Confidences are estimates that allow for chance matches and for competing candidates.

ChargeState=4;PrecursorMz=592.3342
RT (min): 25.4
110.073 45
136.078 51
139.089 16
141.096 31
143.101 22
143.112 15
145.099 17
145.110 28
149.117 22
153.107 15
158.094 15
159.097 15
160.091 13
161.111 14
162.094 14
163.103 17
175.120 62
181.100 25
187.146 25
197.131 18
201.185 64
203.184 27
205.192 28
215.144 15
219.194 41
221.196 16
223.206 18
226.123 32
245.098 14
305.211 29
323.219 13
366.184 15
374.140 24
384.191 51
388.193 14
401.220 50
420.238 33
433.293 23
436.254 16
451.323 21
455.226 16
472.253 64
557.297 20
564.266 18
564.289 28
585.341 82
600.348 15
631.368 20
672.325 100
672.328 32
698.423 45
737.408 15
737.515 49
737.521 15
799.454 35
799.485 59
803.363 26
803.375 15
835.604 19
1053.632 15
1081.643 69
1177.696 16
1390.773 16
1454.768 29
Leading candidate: [iTRAQ8plex]-K[iTRAQ8plex]QSEPM[Oxidation]EITLLAPER
Conf.: secure
Mods: an iTRAQ 8-plex tag on the N-terminus, an iTRAQ 8-plex tag on K1 and oxidation on M6 | Formula: C89[13C]14H176N26[15N]2O32S | Calculated monoisotopic mass: 2365.3137 Da | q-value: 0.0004 | From protein: Tenascin C (TNC, A0ABI7X4E5) | Taxon: Felis catus
Ions assigned:
y5: 585.341
b4: 1081.643
y4: 472.253
y1: 175.120
y3-17: 384.191
y3: 401.220
b1: 737.515
y6: 698.423
y7: 799.454
b7: 1454.768
internal EPM[Oxidation]: 374.140
b2(2+): 433.293
y4-17: 455.226
y1-17: 158.094

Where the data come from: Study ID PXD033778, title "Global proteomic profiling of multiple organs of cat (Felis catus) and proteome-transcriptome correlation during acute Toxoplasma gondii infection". Derived from Felis catus. The digesting enzyme was trypsin. Instrument for these spectra: TripleTOF 5600.